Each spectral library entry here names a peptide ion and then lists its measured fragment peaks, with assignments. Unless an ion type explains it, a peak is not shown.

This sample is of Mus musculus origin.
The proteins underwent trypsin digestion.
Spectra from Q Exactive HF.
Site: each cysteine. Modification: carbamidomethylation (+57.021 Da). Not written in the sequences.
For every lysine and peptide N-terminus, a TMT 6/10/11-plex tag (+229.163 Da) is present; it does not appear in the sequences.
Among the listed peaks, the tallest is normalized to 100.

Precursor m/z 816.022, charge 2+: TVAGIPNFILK
[120.081,15%] "immonium F"
[211.145,3%] "IP internal"
[212.104,24%] "PN internal"
[230.171,100%] "tag ion"
[303.223,10%] "a1"
[331.218,38%] "b1"
[359.172,30%] "PNF internal"
[376.277,47%] "y1"
[402.292,12%] "a2"
[412.278,5%] "b2-H2O"
[430.287,27%] "b2"
[472.257,11%] "IPNF internal"
[473.330,6%] "a3"
[489.361,35%] "y2"
[501.325,29%] "b3"
[530.354,3%] "a4"
[557.345,7%] "y8-NH3 2+"
[558.346,98%] "b4"
[585.339,3%] "PNFIL internal"
[602.446,13%] "y3"
[643.436,30%] "a5"
[671.431,44%] "b5"
[749.515,8%] "y4"
[863.559,4%] "y5"
[882.527,8%] "b7"
[960.611,45%] "y6"
[1029.597,4%] "b8"
[1130.719,3%] "y8"
Est. probability: 99%

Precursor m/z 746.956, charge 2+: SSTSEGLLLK
[102.055,3%] "immonium E"
[230.170,100%] "tag ion"
[289.208,7%] "a1"
[317.203,14%] "b1"
[376.240,4%] "a2"
[376.276,49%] "y1"
[404.235,10%] "b2"
[477.288,6%] "a3"
[489.360,20%] "y2"
[505.282,10%] "b3"
[564.319,5%] "a4"
[592.315,9%] "b4"
[602.444,12%] "y3"
[693.363,8%] "a5"
[721.358,14%] "b5"
[737.949,3%] "precursor-H2O 2+"
[772.550,12%] "y5"
[778.379,27%] "b6"
[863.467,14%] "a7"
[891.464,30%] "b7"
[901.594,3%] "y6"
[976.551,4%] "a8"
[988.627,5%] "y7"
[1004.548,18%] "b8"
[1117.633,5%] "b9"
[1176.700,4%] "y9"
Est. probability: 99%

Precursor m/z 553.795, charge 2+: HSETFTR
[110.072,35%] "immonium H"
[112.087,14%] "immonium R-NH3"
[120.081,53%] "immonium F"
[158.093,30%] "y1-NH3"
[175.119,80%] "y1"
[217.082,8%] "SE internal"
[221.129,11%] "TF-CO internal"
[230.170,100%] "tag ion"
[249.123,7%] "TF internal"
[259.140,21%] "y2-NH3"
[276.167,10%] "y2"
[300.120,3%] "SET-H2O internal"
[318.131,10%] "SET internal"
[333.674,18%] "b4-H2O 2+"
[339.234,17%] "a1"
[342.679,11%] "b4 2+"
[367.230,30%] "b1"
[406.209,7%] "y3-NH3"
[423.235,9%] "y3"
[454.260,19%] "b2"
[507.260,4%] "y4-NH3"
[524.283,30%] "y4"
[544.788,5%] "precursor-H2O 2+"
[565.294,6%] "b3-H2O"
[583.304,34%] "b3"
[653.327,5%] "y5"
[656.356,8%] "a4"
[666.343,19%] "b4-H2O"
[684.352,36%] "b4"
[722.349,3%] "y6-H2O"
[740.358,37%] "y6"
[803.427,12%] "a5"
[831.419,9%] "b5"
Est. probability: 99%

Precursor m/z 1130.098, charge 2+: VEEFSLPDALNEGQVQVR
[101.072,4%] "immonium Q"
[112.087,3%] "immonium R-NH3"
[120.081,5%] "immonium F"
[158.093,8%] "y1-NH3"
[175.119,26%] "y1"
[186.088,6%] "GQ internal"
[200.140,3%] "LN-CO internal"
[213.087,10%] "PD internal"
[228.135,8%] "LN internal"
[230.170,100%] "tag ion"
[244.093,6%] "NE internal"
[257.161,5%] "y2-NH3"
[274.188,5%] "y2"
[284.124,13%] "PDA internal"
[301.244,33%] "a1"
[329.239,38%] "b1"
[385.220,4%] "y3-NH3"
[397.209,5%] "LPDA internal"
[402.246,5%] "y3"
[429.173,4%] "NEGQ internal"
[430.287,14%] "a2"
[458.282,43%] "b2"
[501.315,5%] "y4"
[511.252,4%] "PDALN internal"
[559.330,24%] "a3"
[587.325,55%] "b3"
[640.294,5%] "PDALNE internal"
[686.396,29%] "y6"
[706.399,16%] "a4"
[734.394,33%] "b4"
[793.431,16%] "a5"
[803.415,22%] "b5-H2O"
[815.438,5%] "y7"
[821.426,50%] "b5"
[906.515,11%] "a6"
[912.455,5%] "y8-NH3"
[916.500,12%] "b6-H2O"
[929.482,6%] "y8"
[934.510,23%] "b6"
[1042.566,4%] "y9"
[1113.603,48%] "y10"
[1146.590,9%] "b8"
[1217.628,4%] "b9"
[1228.630,3%] "y11"
[1325.683,26%] "y12"
[1438.768,5%] "y13"
[1525.799,6%] "y14"
[1672.868,4%] "y15"
Est. probability: 99%